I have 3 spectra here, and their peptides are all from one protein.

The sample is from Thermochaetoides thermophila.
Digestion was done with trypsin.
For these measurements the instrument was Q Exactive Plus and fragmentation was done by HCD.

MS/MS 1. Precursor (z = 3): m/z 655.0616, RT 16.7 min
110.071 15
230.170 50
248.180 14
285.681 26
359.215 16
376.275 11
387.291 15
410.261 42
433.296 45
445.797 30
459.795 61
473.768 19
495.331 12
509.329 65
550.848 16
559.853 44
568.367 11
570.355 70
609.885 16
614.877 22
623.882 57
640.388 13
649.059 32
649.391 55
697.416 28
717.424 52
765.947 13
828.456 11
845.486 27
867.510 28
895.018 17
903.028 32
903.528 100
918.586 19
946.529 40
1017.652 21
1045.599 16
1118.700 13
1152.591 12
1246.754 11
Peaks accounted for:
* 110.071 = H immonium
* 230.170 = tag ion
* 285.681 = y2(2+)
* 359.215 = y3(2+)
* 376.275 = y1
* 410.261 = b3(2+)
* 459.795 = b4(2+)
* 473.768 = y5(2+)
* 509.329 = b5(2+)
* 550.848 = b6-H2O(2+)
* 559.853 = b6(2+)
* 570.355 = y2
* 614.877 = b7-H2O(2+)
* 623.882 = b7(2+)
* 649.059 = parent-H2O(3+)
* 649.391 = parent-NH3(3+)
* 697.416 = b8(2+)
* 717.424 = y3
* 828.456 = y4-NH3
* 845.486 = y4
* 918.586 = b4
* 946.529 = y5
* 1017.652 = b5
* 1045.599 = y6
* 1118.700 = b6
* 1246.754 = b7
Peptide candidates:
1. [+229.1629]-K[+229.1629]MTVVTQFH[+57.0215]K[+229.1629] (confidence 90%)

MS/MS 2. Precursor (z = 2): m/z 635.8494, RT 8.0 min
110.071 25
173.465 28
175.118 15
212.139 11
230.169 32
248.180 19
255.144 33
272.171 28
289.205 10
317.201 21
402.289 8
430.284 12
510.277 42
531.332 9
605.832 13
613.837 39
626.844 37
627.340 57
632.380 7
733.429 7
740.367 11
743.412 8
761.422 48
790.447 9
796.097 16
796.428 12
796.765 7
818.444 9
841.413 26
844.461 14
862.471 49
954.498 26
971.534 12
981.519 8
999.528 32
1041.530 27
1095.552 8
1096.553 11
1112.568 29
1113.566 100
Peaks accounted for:
* 110.071 = H immonium
* 175.118 = y1
* 230.169 = tag ion
* 255.144 = y2-NH3
* 272.171 = y2
* 289.205 = a1
* 317.201 = b1
* 402.289 = a2
* 430.284 = b2
* 510.277 = y4
* 531.332 = b3
* 626.844 = parent-H2O(2+)
* 627.340 = parent-NH3(2+)
* 632.380 = b4
* 733.429 = a5
* 740.367 = y6
* 743.412 = b5-H2O
* 761.422 = b5
* 841.413 = y7
* 844.461 = b6-H2O
* 862.471 = b6
* 954.498 = y8
* 971.534 = a7
* 981.519 = b7-H2O
* 999.528 = b7
Peptide candidates:
1. [+229.1629]-SLTTETHPR (confidence 99%)

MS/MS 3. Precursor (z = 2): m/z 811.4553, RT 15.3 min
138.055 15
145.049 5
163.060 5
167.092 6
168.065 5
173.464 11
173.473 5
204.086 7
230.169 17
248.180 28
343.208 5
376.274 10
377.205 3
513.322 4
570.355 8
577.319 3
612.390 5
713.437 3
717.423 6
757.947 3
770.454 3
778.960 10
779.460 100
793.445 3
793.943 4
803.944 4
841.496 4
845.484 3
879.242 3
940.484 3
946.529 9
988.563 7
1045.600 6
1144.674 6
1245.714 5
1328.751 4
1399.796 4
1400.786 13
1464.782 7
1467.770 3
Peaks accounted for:
* 230.169 = tag ion
* 376.274 = y1
* 377.205 = b1
* 513.322 = b3-CH4SO
* 570.355 = y2
* 577.319 = b3
* 612.390 = b4-CH4SO
* 713.437 = b5-CH4SO
* 717.423 = y3
* 779.460 = parent-CH4SO(2+)
* 841.496 = b6-CH4SO
* 845.484 = y4
* 946.529 = y5
* 988.563 = b7-CH4SO
* 1045.600 = y6
* 1144.674 = y7
* 1245.714 = y8
Peptide candidates:
1. [+229.1629]-M[+15.9949]TVVTQFH[+57.0215]K[+229.1629] (confidence 90%)

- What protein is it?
  Glucanase (CTHT_0031000, G0S477, Chaetomium thermophilum).

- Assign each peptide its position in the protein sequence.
  SLTTETHPR (23-31), KMTVVTQFHK (304-313), MTVVTQFHK (305-313).

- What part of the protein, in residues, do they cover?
  4% of the sequence (19 out of 530 residues).